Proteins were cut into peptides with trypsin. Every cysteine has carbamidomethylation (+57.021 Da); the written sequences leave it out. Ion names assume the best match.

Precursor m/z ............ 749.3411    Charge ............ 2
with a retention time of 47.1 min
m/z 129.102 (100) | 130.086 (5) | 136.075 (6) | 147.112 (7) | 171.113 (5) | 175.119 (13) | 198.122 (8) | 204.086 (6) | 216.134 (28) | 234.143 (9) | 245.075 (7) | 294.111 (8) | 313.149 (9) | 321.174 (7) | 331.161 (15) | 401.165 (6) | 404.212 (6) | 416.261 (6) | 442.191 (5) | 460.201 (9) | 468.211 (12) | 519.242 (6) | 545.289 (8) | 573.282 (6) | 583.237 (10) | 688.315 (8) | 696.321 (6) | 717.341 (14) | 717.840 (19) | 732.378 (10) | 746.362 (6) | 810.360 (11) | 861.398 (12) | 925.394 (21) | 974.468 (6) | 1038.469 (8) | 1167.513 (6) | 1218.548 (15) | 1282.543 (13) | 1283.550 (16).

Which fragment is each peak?
147.112: y1 +K | 234.143: y2 +S | 321.174: y3 +S | 468.211: y4 +M(+15.99) | 583.237: y5 +D | 696.321: y6 +L | 810.360: y7 +N | 925.394: y8 +D | 1038.469: y9 +I | 1167.513: y10 +E | 1282.543: y11 +D | 216.134: b2 +SK | 331.161: b3 +D | 460.201: b4 +E | 573.282: b5 +I | 688.315: b6 +D | 129.102: y1-H2O | 130.086: y1-NH3 | 404.212: y4-CH4SO | 519.242: y5-CH4SO | 746.362: y7-CH4SO | 974.468: y9-CH4SO | 1218.548: y11-CH4SO | 198.122: b2-H2O | 313.149: b3-H2O | 442.191: b4-H2O | 545.289: a5 | 717.341: precursor-CH4SO++ | 245.075: int. DE | 717.840: precursor-CH4SO++ isotope | 1283.550: y11 isotope

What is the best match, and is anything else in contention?
SKDEIDNLDM(+15.99)SSK, 99%

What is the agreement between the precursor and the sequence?
Computed m/z 749.3405, giving +0.8 ppm error.

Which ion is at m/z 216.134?
At m/z 216.134 the ion is b2, which denotes the first 2 residues (SK), charge 1+.

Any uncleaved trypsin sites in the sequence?
1, after K2.

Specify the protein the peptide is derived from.
ATP-dependent translocase ABCB1 (Abcb1a, P21447), residues 640 to 652.